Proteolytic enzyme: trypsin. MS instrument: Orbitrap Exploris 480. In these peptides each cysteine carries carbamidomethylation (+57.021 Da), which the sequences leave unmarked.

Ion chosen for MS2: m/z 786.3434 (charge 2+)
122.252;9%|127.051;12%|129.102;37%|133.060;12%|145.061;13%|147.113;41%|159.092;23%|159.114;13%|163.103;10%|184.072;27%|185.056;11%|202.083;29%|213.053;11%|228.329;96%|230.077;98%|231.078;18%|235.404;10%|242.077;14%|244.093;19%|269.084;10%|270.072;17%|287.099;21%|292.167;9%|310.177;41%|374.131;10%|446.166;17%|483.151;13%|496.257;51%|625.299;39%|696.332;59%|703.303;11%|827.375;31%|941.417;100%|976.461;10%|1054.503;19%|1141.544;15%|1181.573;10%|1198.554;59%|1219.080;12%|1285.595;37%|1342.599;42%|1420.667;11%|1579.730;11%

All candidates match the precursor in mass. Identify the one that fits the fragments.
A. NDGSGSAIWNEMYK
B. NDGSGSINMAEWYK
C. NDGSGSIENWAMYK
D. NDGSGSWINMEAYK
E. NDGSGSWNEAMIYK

B
b and y ions that find a matching peak: 10 for A, 15 for B, 11 for C, 10 for D and 10 for E.

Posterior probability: 0.99
Matched peaks:
127.051 → internal GS-18
129.102 → y(1)-18
145.061 → internal GS
147.113 → y(1)
159.092 → imm W
202.083 → a(2)
213.053 → b(2)-17
230.077 → b(2)
269.084 → b(3)-18
270.072 → b(3)-17
287.099 → b(3)
292.167 → y(2)-18
310.177 → y(2)
374.131 → b(4)
496.257 → y(3)
625.299 → y(4)
696.332 → y(5)
827.375 → y(6)
941.417 → y(7)
1054.503 → y(8)
1141.544 → y(9)
1198.554 → y(10)
1285.595 → y(11)
1342.599 → y(12)